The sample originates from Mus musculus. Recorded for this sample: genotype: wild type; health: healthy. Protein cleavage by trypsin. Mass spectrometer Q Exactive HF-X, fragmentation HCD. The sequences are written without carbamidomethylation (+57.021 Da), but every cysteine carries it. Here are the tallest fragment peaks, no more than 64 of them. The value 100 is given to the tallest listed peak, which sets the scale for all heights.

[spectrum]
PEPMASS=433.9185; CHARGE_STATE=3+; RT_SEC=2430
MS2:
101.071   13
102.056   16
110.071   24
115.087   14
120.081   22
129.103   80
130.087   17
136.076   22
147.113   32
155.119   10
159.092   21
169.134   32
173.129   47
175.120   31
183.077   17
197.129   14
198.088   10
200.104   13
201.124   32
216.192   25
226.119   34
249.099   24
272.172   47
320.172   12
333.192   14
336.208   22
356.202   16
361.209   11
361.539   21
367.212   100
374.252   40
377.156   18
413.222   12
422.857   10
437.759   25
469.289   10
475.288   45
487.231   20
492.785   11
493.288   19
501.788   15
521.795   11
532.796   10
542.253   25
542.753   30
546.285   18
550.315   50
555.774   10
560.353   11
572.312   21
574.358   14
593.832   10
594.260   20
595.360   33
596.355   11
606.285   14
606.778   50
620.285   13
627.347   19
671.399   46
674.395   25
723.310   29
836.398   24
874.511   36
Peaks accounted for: y_10³⁺ at 367.212 | y_10²⁺ at 550.315 | a_2 at 173.129 | y_3 at 374.252 | y_8 at 874.511 | b_2 at 201.124 | y_1 at 175.120 | y_8²⁺ at 437.759 | y_6 at 674.395 | y_9²⁺ at 501.788 | immonium Q at 101.071 | y_9-H2O²⁺ at 492.785 | y_5 at 560.353 | y_11²⁺ at 593.832
Proposed sequence: LSPQTVNSVAKR (99%)
PTMs: none
Formula: C55H98N18O18
Calculated monoisotopic mass: 1298.7306 Da
Error: +2.3 ppm
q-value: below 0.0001
From protein: Sorcin (Sri, Q6P069)
Protein's organism: Mus musculus
Stretches of unproven order: T5-V6, S8-V9, A10-K11